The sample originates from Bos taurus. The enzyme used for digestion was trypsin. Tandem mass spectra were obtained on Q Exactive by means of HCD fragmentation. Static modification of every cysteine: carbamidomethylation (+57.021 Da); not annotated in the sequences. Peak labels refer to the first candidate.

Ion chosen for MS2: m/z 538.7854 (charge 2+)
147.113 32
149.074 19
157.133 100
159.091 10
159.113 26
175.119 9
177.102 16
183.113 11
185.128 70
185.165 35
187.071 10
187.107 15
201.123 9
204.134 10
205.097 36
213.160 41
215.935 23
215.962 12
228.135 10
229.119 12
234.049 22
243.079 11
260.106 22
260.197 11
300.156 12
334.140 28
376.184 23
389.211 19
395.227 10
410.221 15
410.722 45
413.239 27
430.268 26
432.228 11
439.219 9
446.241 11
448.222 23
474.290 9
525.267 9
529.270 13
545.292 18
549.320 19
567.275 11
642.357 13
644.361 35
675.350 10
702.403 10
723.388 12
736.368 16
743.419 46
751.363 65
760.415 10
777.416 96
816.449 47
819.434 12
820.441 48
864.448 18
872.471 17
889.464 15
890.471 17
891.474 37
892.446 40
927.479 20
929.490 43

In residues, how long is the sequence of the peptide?
Residue count: 9.

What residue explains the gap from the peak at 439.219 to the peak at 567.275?
The peaks are 128.056 apart, matching glutamine (Q) with residue mass 128.059.

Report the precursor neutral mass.
Neutral mass = 2 × (m/z − 1.00728) = 1075.556 Da.

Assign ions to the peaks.
147.113 y1
439.219 y3
567.275 y4
777.416 y6
389.211 y6^2+
892.446 y7
185.128 b2
300.156 b3
157.133 a2

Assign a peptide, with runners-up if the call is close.
1. ALDPLQYEK [0.98]

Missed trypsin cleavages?
No, none.